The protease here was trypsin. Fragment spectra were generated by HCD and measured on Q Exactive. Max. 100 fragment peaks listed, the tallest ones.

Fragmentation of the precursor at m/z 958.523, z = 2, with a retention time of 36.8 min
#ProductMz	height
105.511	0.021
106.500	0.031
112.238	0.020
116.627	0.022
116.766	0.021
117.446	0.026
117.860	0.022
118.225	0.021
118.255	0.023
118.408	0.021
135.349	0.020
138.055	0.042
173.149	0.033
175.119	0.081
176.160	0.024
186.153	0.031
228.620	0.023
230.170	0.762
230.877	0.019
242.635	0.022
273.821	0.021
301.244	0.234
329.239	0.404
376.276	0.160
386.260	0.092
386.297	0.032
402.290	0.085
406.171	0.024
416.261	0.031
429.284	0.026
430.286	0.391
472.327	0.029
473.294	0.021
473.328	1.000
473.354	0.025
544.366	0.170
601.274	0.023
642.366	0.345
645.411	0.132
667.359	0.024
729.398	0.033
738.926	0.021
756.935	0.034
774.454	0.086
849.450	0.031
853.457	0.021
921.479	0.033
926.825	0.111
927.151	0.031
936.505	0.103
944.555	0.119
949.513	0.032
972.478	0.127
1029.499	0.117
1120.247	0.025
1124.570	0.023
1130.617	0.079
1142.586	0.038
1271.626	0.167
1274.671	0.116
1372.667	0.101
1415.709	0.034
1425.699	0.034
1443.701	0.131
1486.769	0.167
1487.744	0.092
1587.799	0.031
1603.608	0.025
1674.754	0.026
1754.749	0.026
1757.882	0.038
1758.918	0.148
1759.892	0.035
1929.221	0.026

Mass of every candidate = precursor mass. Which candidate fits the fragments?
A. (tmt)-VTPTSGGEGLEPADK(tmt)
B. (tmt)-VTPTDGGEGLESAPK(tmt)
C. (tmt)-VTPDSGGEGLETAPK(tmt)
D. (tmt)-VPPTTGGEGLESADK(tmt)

The answer is C. b and y ions with a match: 5 for A, 9 for B, 20 for C and 3 for D.

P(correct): 99%
Explained peaks:
y1 376.276
y2 473.328
y3 544.366
y4 645.411
y5 774.454
y7 944.555
y9 1130.617
y11 1274.671
y13 1486.769
y14 1587.799
b1 329.239
b2 430.286
b4 642.366
b5 729.398
b8 972.478
b9 1029.499
b10 1142.586
b11 1271.626
b12 1372.667
b13 1443.701
b10-H2O 1124.570
b13-H2O 1425.699
a1 301.244
a2 402.290
a13 1415.709
precursor-H2O(2+) 949.513
cleaved tag 230.170